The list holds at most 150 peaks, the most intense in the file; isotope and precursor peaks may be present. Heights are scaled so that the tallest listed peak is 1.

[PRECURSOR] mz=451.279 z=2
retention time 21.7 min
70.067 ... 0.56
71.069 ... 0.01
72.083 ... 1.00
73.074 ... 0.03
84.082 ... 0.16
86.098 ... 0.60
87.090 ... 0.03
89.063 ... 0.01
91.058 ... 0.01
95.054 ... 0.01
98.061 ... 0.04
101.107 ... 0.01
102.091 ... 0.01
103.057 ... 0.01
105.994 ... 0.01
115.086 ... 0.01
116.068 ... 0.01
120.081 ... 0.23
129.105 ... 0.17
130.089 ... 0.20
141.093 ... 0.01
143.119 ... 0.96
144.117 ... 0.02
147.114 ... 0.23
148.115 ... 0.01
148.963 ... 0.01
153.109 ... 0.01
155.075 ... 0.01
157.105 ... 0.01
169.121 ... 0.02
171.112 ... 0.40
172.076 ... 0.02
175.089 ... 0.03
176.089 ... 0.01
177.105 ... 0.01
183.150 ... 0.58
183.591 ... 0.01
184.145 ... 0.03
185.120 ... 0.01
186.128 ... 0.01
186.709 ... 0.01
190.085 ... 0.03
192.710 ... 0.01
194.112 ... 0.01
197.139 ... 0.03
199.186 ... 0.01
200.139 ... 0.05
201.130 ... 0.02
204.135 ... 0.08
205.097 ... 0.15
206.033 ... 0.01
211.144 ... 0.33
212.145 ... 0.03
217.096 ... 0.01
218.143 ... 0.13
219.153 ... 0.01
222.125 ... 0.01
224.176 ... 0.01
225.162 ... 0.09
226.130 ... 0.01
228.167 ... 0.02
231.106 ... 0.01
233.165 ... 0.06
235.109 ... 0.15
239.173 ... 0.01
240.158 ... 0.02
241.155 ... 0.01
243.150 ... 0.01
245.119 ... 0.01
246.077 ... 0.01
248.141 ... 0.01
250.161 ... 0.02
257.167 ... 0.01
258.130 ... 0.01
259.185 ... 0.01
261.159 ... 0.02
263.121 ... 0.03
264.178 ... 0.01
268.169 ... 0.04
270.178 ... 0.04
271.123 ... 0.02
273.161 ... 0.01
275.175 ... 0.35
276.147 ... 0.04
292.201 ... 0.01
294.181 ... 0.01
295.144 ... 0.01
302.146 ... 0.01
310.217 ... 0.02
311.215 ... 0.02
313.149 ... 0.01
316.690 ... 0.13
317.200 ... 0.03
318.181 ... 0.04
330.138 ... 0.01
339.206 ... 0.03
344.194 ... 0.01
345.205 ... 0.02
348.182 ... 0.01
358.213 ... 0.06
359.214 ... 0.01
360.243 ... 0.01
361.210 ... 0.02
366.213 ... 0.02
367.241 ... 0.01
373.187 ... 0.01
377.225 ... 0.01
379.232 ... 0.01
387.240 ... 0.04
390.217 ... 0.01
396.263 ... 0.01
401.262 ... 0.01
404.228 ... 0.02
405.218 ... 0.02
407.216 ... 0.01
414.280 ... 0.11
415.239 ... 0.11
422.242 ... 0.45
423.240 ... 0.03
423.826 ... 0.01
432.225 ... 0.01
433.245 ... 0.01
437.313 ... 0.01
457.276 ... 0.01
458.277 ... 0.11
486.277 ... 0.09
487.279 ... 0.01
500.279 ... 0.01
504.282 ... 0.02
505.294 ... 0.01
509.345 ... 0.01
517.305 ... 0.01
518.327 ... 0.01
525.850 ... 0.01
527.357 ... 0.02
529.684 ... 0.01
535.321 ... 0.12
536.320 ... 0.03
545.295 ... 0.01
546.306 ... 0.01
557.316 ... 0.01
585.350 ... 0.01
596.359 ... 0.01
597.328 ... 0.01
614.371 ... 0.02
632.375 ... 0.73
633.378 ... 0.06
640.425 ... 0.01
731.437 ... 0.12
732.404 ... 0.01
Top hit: GLVPLFGAK, probability 0.99
Calculated monoisotopic mass: 900.5433 Da
Intensity explained: 83%
Bond coverage: 7 of 8
Source protein: Fructose-bisphosphate aldolase (LOC725455, A0A7M7MTN4)
Taxon: Apis mellifera
Identified fragments: 72.083 -> imm(V) | 143.119 -> a2 | 632.375 -> y6 | 86.098 -> imm(L/I) | 183.150 -> int PL-CO | 70.067 -> imm(P) | 422.242 -> y4 | 171.112 -> b2 | 275.175 -> y3 | 211.144 -> int PL | 147.114 -> y1 | 120.081 -> imm(F) | 130.089 -> y1-NH3 | 129.105 -> y1-H2O | 84.082 -> imm(K-NH3) | 205.097 -> int FG | 316.690 -> y6++ | 218.143 -> y2 | 731.437 -> y7 | 535.321 -> y5 | 415.239 -> int PLFG | 486.277 -> int PLFGA | 233.165 -> int LF-CO | 633.378 -> y6 isotope | 358.213 -> int PLF | 200.139 -> y2-H2O | 318.181 -> int LFG | 270.178 -> b3 | 268.169 -> y5++ | 212.145 -> int PL isotope | 423.240 -> y4 isotope | 536.320 -> y5 isotope | 261.159 -> int LF | 310.217 -> int LVP | 201.130 -> y2-NH3 | 405.218 -> y4-NH3 | 404.228 -> y4-H2O | 366.213 -> y7++ | 177.105 -> int FG-CO | 487.279 -> int PLFGA isotope | 71.069 -> imm(P) isotope | 359.214 -> int PLF isotope | 367.241 -> b4 | 101.107 -> imm(K) | 457.276 -> int VPLF | 148.115 -> y1 isotope

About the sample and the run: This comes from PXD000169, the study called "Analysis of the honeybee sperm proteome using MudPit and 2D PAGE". The sample material stems from Apis mellifera. Sample details: material: sperm; time: adult male, 2-3 weeks after emergence; method: MudPIT, strong cation exchange then C18, Agilent QTOF. Protein digestion was performed with trypsin.